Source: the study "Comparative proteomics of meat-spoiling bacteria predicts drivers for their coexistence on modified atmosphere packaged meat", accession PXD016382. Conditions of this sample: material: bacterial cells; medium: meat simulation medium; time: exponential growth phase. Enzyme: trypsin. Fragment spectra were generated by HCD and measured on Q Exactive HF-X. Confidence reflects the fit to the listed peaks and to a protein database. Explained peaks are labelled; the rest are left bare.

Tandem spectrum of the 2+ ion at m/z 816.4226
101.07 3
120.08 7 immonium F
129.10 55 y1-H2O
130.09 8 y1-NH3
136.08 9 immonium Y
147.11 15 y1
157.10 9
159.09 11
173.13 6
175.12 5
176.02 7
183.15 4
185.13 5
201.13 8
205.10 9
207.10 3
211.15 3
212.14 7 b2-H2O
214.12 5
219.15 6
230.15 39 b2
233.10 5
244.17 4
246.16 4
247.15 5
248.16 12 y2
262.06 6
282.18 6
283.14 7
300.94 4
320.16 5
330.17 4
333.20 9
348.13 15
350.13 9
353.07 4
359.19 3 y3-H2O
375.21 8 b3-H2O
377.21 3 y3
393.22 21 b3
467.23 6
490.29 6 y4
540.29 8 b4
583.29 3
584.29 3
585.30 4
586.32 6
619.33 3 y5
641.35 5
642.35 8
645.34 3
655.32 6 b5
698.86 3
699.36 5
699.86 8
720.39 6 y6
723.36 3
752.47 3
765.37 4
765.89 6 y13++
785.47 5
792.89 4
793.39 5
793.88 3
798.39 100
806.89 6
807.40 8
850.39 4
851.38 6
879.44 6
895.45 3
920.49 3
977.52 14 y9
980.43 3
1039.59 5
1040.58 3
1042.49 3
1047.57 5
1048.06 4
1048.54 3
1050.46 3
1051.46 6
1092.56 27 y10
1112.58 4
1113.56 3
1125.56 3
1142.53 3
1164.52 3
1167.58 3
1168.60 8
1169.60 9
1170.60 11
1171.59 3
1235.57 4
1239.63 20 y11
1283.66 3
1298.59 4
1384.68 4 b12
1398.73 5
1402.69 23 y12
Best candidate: TKYFN[+0.9840]GSITELETK (prob. 99%)
Elemental formula: C73H114N16O26
Calculated mass: 1630.8090 Da
Share of listed intensity explained: 39%
Bonds covered: 11 of 13
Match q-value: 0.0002
Species: Leuconostoc gasicomitatum